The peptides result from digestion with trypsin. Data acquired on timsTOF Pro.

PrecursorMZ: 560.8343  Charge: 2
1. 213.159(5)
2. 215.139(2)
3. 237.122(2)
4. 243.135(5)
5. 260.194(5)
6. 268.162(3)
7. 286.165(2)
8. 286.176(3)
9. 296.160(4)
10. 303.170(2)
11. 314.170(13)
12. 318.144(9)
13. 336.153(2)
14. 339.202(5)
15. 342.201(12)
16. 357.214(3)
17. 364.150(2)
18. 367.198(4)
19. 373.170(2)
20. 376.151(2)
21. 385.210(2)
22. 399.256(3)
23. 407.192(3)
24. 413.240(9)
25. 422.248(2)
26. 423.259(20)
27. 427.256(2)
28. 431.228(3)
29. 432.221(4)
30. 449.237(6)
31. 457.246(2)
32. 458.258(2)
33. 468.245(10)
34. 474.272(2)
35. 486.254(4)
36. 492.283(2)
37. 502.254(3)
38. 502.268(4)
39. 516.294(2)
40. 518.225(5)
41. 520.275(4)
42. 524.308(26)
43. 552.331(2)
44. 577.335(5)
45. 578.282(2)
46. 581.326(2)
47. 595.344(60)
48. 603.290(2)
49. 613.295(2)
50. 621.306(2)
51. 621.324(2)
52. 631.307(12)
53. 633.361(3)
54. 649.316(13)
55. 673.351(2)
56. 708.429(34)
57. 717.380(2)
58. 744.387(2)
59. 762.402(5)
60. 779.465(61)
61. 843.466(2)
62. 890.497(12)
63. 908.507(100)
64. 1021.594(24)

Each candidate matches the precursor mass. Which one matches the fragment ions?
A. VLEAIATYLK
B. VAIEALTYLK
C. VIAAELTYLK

Candidate A. Matched b and y ions stand at 11 for A, 6 for B and 6 for C.

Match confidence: confident, 99%
Peak annotations:
ion	m/z
y2	260.194
y3	423.259
y4	524.308
y5	595.344
y6	708.429
y7	779.465
y8	908.507
y9	1021.594
b2	213.159
b3	342.201
b4	413.240
y5-H2O	577.335
y8-H2O	890.497
b8-H2O	843.466
LE-CO internal	215.139
LE internal	243.135
IAT internal	286.176
LEA-H2O internal	296.160
LEA internal	314.170
ATY-H2O internal	318.144
ATY internal	336.153
AIAT internal	357.214
EAIA internal	385.210
LEAI internal	427.256
IATY internal	449.237